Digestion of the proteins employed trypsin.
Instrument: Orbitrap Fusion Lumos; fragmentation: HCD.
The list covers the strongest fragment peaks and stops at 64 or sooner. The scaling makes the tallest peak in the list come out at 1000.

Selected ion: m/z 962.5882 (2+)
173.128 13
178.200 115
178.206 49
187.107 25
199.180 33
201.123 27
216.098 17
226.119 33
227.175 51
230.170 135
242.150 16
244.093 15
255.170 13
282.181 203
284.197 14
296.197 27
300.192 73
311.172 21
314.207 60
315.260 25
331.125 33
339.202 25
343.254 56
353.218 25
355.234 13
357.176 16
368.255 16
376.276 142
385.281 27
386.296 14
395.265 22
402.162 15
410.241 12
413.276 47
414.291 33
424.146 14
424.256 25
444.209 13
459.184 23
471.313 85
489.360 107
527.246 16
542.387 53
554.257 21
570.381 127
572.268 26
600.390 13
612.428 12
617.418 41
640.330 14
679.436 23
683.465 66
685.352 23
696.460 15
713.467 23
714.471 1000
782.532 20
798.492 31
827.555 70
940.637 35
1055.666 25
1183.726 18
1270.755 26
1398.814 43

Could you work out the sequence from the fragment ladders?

Precursor record: m/z 962.5882 | charge 2+ | neutral mass 1923.162 Da.

y-ion ladder, read starting at the C-terminus, from H2O plus a proton (19.018):
y1 376.276: +357.258 = K(+229.16)
y2 489.360: +113.084 = L/I
y3 617.418: +128.058 = Q
y4 714.471: +97.053 = P
y5 827.555: +113.084 = L/I
y6 940.637: +113.082 = L/I
y7 1055.666: +115.029 = D
y8 1183.726: +128.060 = Q
y9 1270.755: +87.029 = S
y? 1398.814: +128.059 = a gap that could be Q, or A + G
Delta (MH+ - last y): 525.36 = a gap of unknown composition

b series, read from the N-terminus, beginning at a proton (1.007):
b2 187.107: +186.100 = a gap that could be S + V
b3 300.192: +113.085 = L/I
b4 413.276: +113.084 = L/I

From b 413.276, y 1398.814 and the neutral mass: 113.09 = L/I

These steps get as far as <186.100>LLL<128.059>SQDLLPQLK(+229.16), leaving the gaps open. Each L may be isoleucine.

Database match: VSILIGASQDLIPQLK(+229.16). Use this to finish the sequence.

Gap 186.100 -> VS (186.100)
Gap 128.059 -> GA (128.059)
Total: 1923.161 Da calculated, 1923.162 Da from the precursor.

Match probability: 99%
Labelled peaks:
mz,ion
714.471,y4
282.181,b3-H2O
376.276,y1
230.170,tag ion
489.360,y2
300.192,b3
827.555,y5
314.207,SIL internal
227.175,IL internal
413.276,b4
1398.814,y11
617.418,y3
940.637,y6
199.180,IL-CO internal
331.125,SQD internal
226.119,PQ internal
385.281,a4
201.123,SI internal
296.197,SIL-H2O internal
1270.755,y9
187.107,b2
1055.666,y7
339.202,IPQ internal
395.265,b4-H2O
1183.726,y8
216.098,SQ internal
242.150,QL internal
357.176,QDL internal
696.460,y4-H2O
244.093,QD internal
402.162,ASQD internal
284.197,LIG internal
444.209,SQDL internal
173.128,SI-CO internal
600.390,y3-NH3
355.234,LIGA internal